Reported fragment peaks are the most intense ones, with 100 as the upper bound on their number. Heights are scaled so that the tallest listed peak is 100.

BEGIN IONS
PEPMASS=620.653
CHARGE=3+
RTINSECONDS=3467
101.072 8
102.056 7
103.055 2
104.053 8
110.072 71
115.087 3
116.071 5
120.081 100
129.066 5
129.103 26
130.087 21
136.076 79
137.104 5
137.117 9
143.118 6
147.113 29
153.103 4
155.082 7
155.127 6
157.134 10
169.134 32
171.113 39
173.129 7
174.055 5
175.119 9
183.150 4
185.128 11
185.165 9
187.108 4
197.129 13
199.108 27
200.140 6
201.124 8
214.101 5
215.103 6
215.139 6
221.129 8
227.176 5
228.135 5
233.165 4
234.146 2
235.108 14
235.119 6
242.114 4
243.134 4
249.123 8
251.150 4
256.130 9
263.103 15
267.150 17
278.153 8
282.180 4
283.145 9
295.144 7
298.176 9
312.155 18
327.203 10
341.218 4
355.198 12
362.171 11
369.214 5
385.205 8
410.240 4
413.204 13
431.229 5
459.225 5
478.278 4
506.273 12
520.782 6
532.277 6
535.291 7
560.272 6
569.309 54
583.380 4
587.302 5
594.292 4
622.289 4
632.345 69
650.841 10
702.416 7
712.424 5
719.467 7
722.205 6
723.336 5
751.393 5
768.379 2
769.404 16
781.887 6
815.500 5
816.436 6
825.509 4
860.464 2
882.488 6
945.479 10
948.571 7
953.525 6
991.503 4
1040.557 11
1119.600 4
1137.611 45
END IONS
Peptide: TPVDFYPSALHPSGLMK
How sure: 0.99
Mods: none
Chemical formula: C86H130N20O24S
Calculated mass: 1858.9288 Da
Backbone bonds with an ion: 13 of 16
Species: Homo sapiens
Neutral mass: 1858.937 Da
Residues the ladder does not order: T1-P2, S13-L15
Peak identities: M immonium at 104.053; H immonium at 110.072; F immonium at 120.081; y1-H2O at 129.103; y1-NH3 at 130.087; Y immonium at 136.076; y1 at 147.113; int. AL-CO at 157.134; int. PV-CO at 169.134; a2 at 171.113; int. AL at 185.128; int. VD-CO at 187.108; int. PV at 197.129; b2 at 199.108; int. VD at 215.103; int. DF-CO at 235.108; int. HP at 235.119; int. PSG at 242.114; int. LH at 251.150; int. PSA at 256.130; int. DF at 263.103; y2 at 278.153; b3 at 298.176; int. PVD at 312.155; int. PSGL at 355.198; int. VDF at 362.171; int. PSAL at 369.214; y7++ at 385.205; b4 at 413.204; y4-NH3 at 431.229; int. PVDF at 459.225; int. PSALH at 506.273; y10++ at 520.782; a5 at 532.277; y5 at 535.291; b5 at 560.272; y11++ at 569.309; int. PVDFY at 622.289; y6 at 632.345; y12++ at 650.841; b6 at 723.336; y7-H2O at 751.393; y7 at 769.404; y14++ at 781.887; y8 at 882.488; y9 at 953.525; y10 at 1040.557; y11-H2O at 1119.600; y11 at 1137.611

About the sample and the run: Species sampled: Homo sapiens. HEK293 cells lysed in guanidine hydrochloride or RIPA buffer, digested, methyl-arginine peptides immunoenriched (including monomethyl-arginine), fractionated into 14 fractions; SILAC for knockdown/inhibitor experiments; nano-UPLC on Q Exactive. Recorded for this sample: strain: HEK293; material: cells; method: SILAC labelling; fraction: 10. Digestion: trypsin. The fragmentation method was HCD.